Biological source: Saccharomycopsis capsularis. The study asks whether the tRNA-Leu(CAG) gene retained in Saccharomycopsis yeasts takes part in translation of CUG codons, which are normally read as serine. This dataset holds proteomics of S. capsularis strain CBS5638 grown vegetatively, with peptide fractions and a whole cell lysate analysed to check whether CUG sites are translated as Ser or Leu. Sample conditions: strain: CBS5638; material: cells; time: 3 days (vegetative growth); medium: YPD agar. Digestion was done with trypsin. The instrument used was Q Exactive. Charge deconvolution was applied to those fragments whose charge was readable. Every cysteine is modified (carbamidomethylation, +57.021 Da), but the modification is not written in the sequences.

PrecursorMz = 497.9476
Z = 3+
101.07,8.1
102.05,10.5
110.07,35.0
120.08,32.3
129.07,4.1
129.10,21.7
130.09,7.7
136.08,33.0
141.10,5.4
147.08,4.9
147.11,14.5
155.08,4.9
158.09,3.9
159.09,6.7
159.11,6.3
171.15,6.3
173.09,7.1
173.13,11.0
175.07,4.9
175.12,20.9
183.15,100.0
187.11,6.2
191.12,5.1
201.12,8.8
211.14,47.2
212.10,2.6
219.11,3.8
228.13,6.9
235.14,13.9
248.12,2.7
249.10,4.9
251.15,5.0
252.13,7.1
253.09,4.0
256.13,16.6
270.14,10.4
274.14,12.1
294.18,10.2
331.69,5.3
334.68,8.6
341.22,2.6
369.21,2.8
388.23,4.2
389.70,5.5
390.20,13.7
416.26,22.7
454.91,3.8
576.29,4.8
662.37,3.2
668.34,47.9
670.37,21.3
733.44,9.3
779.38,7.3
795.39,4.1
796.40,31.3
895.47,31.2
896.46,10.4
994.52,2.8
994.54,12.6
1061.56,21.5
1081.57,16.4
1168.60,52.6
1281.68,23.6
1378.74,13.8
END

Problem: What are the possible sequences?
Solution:
- LPLSSVVQHDQLR (0.99)

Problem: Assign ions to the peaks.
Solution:
175.12 → y1
416.26 → y3
668.34 → y5
334.68 → y5++
796.40 → y6
895.47 → y7
994.54 → y8
1081.57 → y9
1168.60 → y10
1281.68 → y11
1378.74 → y12
211.14 → b2
158.09 → y1-NH3
779.38 → y6-NH3
389.70 → y6-H2O++
576.29 → y10-NH3++
183.15 → a2
147.08 → internal-SS-CO
159.11 → internal-SV-CO
173.13 → internal-LS-CO
175.07 → internal-SS
187.11 → internal-SV
201.12 → internal-LS
228.13 → internal-VQ
253.09 → internal-HD
256.13 → internal-SSV-H2O
274.14 → internal-SSV
101.07 → immonium Q
110.07 → immonium H

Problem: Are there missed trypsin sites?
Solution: No missed cleavages.